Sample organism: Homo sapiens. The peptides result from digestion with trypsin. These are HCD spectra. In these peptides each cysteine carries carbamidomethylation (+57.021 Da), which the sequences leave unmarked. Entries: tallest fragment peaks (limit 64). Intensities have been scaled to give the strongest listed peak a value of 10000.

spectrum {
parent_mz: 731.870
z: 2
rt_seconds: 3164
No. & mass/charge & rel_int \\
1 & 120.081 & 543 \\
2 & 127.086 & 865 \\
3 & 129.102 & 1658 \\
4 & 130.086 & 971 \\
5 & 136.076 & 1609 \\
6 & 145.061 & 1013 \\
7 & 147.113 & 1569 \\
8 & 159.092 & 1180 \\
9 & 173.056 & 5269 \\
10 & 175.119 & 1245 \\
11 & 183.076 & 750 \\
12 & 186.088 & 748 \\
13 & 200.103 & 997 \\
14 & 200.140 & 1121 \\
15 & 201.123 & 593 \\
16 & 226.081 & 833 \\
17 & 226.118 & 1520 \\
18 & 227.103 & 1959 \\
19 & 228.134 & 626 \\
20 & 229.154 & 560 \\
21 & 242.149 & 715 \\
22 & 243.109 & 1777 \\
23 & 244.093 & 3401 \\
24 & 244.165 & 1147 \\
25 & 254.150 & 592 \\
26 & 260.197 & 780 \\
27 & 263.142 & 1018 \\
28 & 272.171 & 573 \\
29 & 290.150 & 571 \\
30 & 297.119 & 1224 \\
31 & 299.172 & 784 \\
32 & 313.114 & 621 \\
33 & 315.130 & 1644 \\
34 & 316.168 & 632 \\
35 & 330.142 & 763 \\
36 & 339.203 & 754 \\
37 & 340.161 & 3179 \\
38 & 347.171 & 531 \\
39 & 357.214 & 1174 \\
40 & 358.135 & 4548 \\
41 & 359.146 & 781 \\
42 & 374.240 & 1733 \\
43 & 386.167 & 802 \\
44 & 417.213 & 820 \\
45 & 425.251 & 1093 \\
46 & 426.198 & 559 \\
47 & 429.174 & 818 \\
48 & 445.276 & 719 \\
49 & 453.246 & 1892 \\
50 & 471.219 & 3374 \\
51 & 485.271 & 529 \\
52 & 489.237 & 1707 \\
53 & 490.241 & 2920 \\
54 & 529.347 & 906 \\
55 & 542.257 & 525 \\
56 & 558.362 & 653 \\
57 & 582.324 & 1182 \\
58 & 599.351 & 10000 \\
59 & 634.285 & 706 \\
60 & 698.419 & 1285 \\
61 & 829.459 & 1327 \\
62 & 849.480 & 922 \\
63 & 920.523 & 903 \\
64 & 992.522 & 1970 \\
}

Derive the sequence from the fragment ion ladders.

Precursor neutral mass is 1461.725 Da (m/z 731.870, charge state 2+).

y ladder (C-terminus first), start = water + proton (19.018):
y1 147.113: +128.095 = K
y2 260.197: +113.084 = L/I
y3 374.240: +114.043 = N
y5 599.351: +225.111 = a gap, perhaps P + Q
y6 698.419: +99.068 = V
y7 829.459: +131.040 = M
y8 992.522: +163.063 = Y
Final y -> MH+: 470.21 = residues not identified by this step

Reading from the N-terminal end, the b series starts at a proton (1.007):
b(n) 173.056: +172.049 = a gap, perhaps D + G
b(n) 244.093: +71.037 = A
b(n) 358.135: +114.042 = N
b(n) 471.219: +113.084 = L/I
b(n) 634.285: +163.066 = Y

These singly charged ions give only part of the sequence: [172.049 Da]ANLYMV[225.111 Da]NLK. L is written for L/I.

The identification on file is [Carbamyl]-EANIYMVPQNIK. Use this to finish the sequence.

172.049: [Carbamyl]-E, 172.048 by calculation
225.111: PQ, 225.111 by calculation
Total: 1461.729 Da calculated, 1461.725 Da from the precursor.

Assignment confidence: firm, 99%
Annotated peaks:
| m/z | ion |
|---|---|
| 129.10 | y1-H2O |
| 130.09 | y1-NH3 |
| 136.08 | Imm-Y |
| 145.06 | a1 |
| 147.11 | y1 |
| 173.06 | b1 |
| 186.09 | internal-AN |
| 200.14 | internal-NI-CO |
| 226.08 | b2-H2O |
| 226.12 | internal-PQ |
| 228.13 | internal-NI |
| 243.11 | internal-QN |
| 244.09 | b2 |
| 260.20 | y2 |
| 299.17 | internal-ANI |
| 330.14 | a3 |
| 340.16 | internal-PQN |
| 357.21 | y3-NH3 |
| 358.14 | b3 |
| 374.24 | y3 |
| 453.25 | internal-PQNI |
| 471.22 | b4 |
| 485.27 | y4-NH3 |
| 582.32 | y5-NH3 |
| 599.35 | y5 |
| 634.29 | b5 |
| 698.42 | y6 |
| 829.46 | y7 |
| 992.52 | y8 |